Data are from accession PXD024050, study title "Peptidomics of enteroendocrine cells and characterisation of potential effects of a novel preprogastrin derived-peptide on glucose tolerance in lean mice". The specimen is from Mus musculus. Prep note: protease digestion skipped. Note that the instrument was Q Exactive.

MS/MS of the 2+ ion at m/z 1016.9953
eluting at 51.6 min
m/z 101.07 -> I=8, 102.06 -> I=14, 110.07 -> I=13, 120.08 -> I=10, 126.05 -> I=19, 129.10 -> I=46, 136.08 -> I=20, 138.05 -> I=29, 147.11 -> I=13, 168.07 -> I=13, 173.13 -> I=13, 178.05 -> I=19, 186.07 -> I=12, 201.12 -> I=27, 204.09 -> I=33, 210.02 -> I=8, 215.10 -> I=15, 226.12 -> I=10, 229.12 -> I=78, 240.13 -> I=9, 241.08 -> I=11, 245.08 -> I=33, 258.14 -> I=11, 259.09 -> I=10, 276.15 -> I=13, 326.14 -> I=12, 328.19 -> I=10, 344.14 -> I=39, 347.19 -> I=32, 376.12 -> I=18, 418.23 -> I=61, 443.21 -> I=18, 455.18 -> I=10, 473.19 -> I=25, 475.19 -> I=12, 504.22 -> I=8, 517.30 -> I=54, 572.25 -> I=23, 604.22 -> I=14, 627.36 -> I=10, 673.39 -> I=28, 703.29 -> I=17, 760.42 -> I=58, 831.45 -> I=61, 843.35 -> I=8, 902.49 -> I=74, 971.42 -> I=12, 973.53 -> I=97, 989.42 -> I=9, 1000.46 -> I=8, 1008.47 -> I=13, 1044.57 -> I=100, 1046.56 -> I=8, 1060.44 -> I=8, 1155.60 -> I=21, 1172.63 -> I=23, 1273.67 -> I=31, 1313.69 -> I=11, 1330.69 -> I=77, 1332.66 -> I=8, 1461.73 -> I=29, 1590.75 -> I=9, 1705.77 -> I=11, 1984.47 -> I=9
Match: VEVDEMGTQAAAASGVVAAEK
Estimated probability: 99%
Runners-up: -
Mods: none | Formula: C84H141N23O33S | Monoisotopic mass: 2031.9783 Da | Precursor error: -1.1 ppm | Matched intensity: 78% | Protein match: Serpin B12 (Serpinb12, Q9D7P9) | Organism: Mus musculus | Residues the ladder does not order: V1-E2, G15-V16
Annotation:
y1: 147.11
y2: 276.15
y3: 347.19
y4: 418.23
y5: 517.30
y7: 673.39
y8: 760.42
y9: 831.45
y10: 902.49
y11: 973.53
y12: 1044.57
y13: 1172.63
y14: 1273.67
y15: 1330.69
y16: 1461.73
b2: 229.12
b3: 328.19
b4: 443.21
b5: 572.25
b6: 703.29
b9: 989.42
y1-H2O: 129.10
y2-H2O: 258.14
y13-NH3: 1155.60
b8-H2O: 843.35
b9-H2O: 971.42
a2: 201.12
precursor-NH3 2+: 1008.47
VD internal: 215.10
DE internal: 245.08
EVD-H2O internal: 326.14
EVD internal: 344.14
DEM internal: 376.12
EVDE internal: 473.19
VDEM internal: 475.19
imm. Q: 101.07
imm. E: 102.06